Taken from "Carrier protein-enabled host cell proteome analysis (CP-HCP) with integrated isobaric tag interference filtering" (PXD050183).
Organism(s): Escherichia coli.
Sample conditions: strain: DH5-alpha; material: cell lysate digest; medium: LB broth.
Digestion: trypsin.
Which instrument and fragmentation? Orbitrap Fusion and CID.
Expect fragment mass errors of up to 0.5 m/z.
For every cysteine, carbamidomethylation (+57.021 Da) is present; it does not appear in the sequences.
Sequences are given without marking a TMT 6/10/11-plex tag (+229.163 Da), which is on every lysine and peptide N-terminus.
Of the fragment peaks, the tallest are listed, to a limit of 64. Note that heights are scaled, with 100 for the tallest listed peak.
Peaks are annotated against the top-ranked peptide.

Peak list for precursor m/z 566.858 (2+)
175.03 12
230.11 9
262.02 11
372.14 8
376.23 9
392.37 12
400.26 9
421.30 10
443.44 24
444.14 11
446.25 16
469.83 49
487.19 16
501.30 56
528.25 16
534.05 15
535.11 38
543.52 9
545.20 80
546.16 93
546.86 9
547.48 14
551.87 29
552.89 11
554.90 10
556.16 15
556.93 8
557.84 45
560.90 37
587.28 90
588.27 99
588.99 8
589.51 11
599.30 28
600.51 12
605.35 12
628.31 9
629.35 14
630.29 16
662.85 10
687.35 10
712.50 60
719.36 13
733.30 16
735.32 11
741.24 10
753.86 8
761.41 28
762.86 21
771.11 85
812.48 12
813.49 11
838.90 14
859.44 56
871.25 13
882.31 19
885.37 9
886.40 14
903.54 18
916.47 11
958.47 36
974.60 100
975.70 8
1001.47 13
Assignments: y(1) 175.03, a(2) 372.14, b(2) 400.26, y(3) 421.30, b(3) 528.25, prec-H2O++ 557.84, b(4) 599.30, y(5) 605.35, b(5) 712.50, y(6) 733.30, b(6) 859.44, b(7) 958.47
Top candidate: GIQALFVR
Chance of being right: 98%
Calculated monoisotopic mass: 1131.6967 Da; Backbone bonds with an ion: 6 of 7; From protein: Glucose-6-phosphate 1-dehydrogenase (zwf, Q8XCJ6); Residues: 431-438